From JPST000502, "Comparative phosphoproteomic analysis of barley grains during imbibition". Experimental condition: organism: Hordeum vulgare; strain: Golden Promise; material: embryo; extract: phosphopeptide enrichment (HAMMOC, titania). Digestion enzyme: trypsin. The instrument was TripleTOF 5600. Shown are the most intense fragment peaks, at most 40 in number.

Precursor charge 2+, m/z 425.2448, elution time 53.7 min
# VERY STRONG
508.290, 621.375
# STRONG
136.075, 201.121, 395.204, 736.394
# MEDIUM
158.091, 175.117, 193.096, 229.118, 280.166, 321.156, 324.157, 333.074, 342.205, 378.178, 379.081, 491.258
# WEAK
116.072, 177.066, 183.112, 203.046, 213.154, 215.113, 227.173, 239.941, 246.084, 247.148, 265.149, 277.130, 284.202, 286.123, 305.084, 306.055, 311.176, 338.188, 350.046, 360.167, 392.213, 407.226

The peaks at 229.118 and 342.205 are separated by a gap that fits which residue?
The gap is 113.087, which matches leucine or isoleucine (L/I), residue mass 113.084.

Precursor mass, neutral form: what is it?
848.475 Da [(m/z − 1.00728) × 2].

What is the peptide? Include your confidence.
1) LDILGYR	99%

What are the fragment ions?
m/z 136.075: imm(Y)
m/z 158.091: y1-NH3
m/z 175.117: y1
m/z 201.121: a2
m/z 229.118: b2
m/z 321.156: y2-NH3
m/z 338.188: y2
m/z 342.205: b3
m/z 378.178: y3-NH3
m/z 395.204: y3
m/z 491.258: y4-NH3
m/z 508.290: y4
m/z 621.375: y5
m/z 736.394: y6

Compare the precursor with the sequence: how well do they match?
Calc. m/z 425.2451, error -0.7 ppm.

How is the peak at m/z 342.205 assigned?
m/z 342.205 is labelled b3, which refers to the first 3 residues (LDI), charge 1+.